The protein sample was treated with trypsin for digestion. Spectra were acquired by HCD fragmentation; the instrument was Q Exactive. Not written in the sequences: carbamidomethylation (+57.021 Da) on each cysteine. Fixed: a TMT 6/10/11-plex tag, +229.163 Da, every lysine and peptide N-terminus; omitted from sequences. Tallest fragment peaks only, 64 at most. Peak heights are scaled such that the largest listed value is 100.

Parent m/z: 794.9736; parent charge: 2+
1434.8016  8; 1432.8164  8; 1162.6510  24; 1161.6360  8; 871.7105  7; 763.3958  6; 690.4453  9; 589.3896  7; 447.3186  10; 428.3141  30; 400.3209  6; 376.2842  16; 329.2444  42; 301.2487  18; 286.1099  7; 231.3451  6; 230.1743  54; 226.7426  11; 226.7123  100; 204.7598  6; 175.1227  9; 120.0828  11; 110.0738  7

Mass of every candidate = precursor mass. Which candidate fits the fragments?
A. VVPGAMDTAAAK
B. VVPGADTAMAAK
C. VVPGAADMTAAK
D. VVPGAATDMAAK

(A)
Matched b and y ions per candidate: 7 for A, 5 for B, 5 for C and 5 for D.

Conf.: 99%
Ions assigned:
- tag ion, 230.1743
- a1, 301.2487
- b1, 329.2444
- y1, 376.2842
- a2, 400.3209
- b2, 428.3141
- y2, 447.3186
- y4, 589.3896
- y5, 690.4453
- y10, 1161.6360